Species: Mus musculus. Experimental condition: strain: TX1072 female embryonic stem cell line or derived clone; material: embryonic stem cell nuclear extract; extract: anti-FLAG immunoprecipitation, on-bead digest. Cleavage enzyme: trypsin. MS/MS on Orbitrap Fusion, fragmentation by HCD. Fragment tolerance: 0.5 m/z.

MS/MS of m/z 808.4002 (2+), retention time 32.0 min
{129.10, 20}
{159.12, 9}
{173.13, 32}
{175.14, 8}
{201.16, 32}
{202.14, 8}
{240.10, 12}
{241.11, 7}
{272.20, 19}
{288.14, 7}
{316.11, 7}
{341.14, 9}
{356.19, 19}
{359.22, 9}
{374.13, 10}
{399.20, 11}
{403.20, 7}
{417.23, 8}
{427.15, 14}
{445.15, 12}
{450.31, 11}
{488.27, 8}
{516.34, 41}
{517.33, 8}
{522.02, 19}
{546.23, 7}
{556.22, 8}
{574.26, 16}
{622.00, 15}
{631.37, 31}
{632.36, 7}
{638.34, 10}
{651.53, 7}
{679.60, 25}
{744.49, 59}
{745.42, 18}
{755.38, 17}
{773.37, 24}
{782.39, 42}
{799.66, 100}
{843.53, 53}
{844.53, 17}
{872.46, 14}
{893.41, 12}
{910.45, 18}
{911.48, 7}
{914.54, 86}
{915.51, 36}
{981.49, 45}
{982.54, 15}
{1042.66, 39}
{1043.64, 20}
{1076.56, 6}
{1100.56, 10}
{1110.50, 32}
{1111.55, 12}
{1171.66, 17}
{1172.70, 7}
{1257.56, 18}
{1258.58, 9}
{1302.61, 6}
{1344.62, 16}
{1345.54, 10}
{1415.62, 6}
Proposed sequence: EEDAEKAVIDLNNR
Reliability: high, 99%
PTMs: none; Molecular formula: C66H110N20O27; Monoisotopic mass: 1614.7849 Da; Mass error: +0.6 ppm; Explained intensity: 64%; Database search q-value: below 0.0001; Source protein: Splicing factor U2AF 35 kDa subunit (U2af1, Q9D883); Protein positions: 120-133; Protein's organism: Mus musculus; Neutral mass: 1614.786 Da; Residues whose order the peaks leave open: none
Fragment annotation:
{129.10, 20} "none"
{159.12, 9} "none"
{173.13, 32} "none"
{175.14, 8} "y1+"
{201.16, 32} "none"
{202.14, 8} "none"
{240.10, 12} "none"
{241.11, 7} "none"
{272.20, 19} "y2-NH3+"
{288.14, 7} "none"
{316.11, 7} "none"
{341.14, 9} "none"
{356.19, 19} "b3-H2O+"
{359.22, 9} "none"
{374.13, 10} "b3+"
{399.20, 11} "none"
{403.20, 7} "y3+"
{417.23, 8} "a4+"
{427.15, 14} "b4-H2O+"
{445.15, 12} "b4+"
{450.31, 11} "none"
{488.27, 8} "none"
{516.34, 41} "y4+"
{517.33, 8} "y4+ iso1"
{522.02, 19} "y9++"
{546.23, 7} "a5+"
{556.22, 8} "b5-H2O+"
{574.26, 16} "b5+"
{622.00, 15} "y11++"
{631.37, 31} "y5+"
{632.36, 7} "y5+ iso1"
{638.34, 10} "none"
{651.53, 7} "none"
{679.60, 25} "y12++"
{744.49, 59} "y6+"
{745.42, 18} "y6+ iso1"
{755.38, 17} "b7-H2O+"
{773.37, 24} "b7+"
{782.39, 42} "none"
{799.66, 100} "precursor-H2O++"
{843.53, 53} "y7+"
{844.53, 17} "y7+ iso1"
{872.46, 14} "b8+"
{893.41, 12} "none"
{910.45, 18} "none"
{911.48, 7} "none"
{914.54, 86} "y8+"
{915.51, 36} "y8+ iso1"
{981.49, 45} "none"
{982.54, 15} "none"
{1042.66, 39} "y9+"
{1043.64, 20} "y9+ iso1"
{1076.56, 6} "none"
{1100.56, 10} "b10+"
{1110.50, 32} "none"
{1111.55, 12} "none"
{1171.66, 17} "y10+"
{1172.70, 7} "y10+ iso1"
{1257.56, 18} "none"
{1258.58, 9} "none"
{1302.61, 6} "none"
{1344.62, 16} "none"
{1345.54, 10} "none"
{1415.62, 6} "none"